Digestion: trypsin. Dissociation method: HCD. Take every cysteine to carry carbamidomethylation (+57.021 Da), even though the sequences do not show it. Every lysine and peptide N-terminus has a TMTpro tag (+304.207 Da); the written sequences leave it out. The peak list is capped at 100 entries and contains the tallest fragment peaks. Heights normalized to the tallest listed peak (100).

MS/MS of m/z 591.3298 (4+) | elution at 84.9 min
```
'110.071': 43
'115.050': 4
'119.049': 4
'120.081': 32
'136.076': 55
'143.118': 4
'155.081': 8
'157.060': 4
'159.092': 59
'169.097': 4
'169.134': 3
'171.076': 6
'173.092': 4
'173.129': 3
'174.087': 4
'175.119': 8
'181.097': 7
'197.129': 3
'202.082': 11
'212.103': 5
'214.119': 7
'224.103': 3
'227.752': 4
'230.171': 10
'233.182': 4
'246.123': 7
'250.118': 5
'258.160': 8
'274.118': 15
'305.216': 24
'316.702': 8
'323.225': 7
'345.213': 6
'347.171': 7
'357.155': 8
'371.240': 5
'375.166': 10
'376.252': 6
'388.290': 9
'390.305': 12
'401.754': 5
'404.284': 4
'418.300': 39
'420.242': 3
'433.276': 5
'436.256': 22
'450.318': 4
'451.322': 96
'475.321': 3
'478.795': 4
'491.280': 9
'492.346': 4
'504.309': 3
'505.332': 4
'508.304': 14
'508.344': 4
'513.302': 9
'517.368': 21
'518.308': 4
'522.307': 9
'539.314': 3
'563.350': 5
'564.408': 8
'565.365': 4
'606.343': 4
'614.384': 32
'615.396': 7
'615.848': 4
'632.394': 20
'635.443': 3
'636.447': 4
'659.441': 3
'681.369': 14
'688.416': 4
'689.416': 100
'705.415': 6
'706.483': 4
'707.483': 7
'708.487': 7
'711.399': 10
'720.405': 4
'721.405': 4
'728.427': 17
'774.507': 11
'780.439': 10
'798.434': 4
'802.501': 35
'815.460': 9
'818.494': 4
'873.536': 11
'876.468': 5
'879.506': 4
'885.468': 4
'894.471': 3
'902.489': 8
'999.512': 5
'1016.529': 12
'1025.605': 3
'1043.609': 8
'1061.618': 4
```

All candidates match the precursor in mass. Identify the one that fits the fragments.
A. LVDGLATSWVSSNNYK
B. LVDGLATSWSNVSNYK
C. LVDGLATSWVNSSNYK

Answer: C

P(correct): 99%
Peak identities:
y1 451.322
y2 614.384
y3 728.427
y4 815.460
y5 902.489
y6 1016.529
b1 418.300
b2 517.368
b3 632.394
b4 689.416
b5 802.501
b6 873.536
b8 1061.618
y3-NH3 711.399
y4-NH3 798.434
y5-NH3 885.468
y6-NH3 999.512
b8-H2O 1043.609
a1 390.305
a5 774.507
int. AT-H2O 155.081
int. AT 173.092
int. NS-CO 174.087
int. NS 202.082
int. VN 214.119
int. SW-CO 246.123
int. SW 274.118
int. TSW-H2O 357.155
int. TSW 375.166
Y immonium 136.076
W immonium 159.092
cleaved tag 305.216
Likely also present: MPPYTVVYFPVR, 3+, precursor 591.67. Ions: y1 175.119, y3 371.240, y4 518.308, y5 681.369, y6 780.439, y7 879.506, b5 894.471